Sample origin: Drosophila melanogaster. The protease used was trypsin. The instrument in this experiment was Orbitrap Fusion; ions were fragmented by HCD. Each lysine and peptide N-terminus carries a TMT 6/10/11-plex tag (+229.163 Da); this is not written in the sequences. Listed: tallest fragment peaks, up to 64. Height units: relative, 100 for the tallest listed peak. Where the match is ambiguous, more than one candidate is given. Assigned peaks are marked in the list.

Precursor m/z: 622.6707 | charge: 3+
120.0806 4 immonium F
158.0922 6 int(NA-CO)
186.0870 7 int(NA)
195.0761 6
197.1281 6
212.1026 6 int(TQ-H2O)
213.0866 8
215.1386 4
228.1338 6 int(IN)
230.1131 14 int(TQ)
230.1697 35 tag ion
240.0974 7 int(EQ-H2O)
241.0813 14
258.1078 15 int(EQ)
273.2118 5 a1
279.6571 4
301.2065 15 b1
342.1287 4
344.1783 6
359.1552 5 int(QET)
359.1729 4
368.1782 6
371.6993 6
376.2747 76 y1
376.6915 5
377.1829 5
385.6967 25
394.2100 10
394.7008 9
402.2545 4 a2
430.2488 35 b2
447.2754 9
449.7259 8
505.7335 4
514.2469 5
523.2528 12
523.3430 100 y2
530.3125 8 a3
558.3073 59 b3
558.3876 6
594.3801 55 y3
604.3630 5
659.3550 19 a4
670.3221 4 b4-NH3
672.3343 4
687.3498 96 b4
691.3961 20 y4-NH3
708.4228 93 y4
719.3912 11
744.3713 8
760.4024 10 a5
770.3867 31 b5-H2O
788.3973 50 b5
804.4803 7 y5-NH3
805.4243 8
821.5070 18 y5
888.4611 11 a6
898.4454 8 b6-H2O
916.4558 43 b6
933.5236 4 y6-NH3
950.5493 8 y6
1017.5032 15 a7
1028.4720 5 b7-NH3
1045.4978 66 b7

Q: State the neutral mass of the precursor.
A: A neutral mass of 1864.990 Da follows from (m/z − 1.00728) × 3.

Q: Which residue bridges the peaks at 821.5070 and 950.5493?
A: Difference 129.0423, in line with glutamate (E) (residue mass 129.0426).

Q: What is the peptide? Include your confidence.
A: AEQETQEINAFK (confidence 99%)

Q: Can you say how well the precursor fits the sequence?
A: Error -1.8 ppm vs. calculated m/z 622.6718.

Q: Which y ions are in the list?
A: y1, y2, y3, y4, y5 and y6.

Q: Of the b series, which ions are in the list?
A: b1, b2, b3, b4, b5, b6 and b7.

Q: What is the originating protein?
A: FGGY carbohydrate kinase domain-containing protein (Dmel\CG11594, Q9VZJ8), residues 114 to 125 (other genes whose proteins hold it: 1).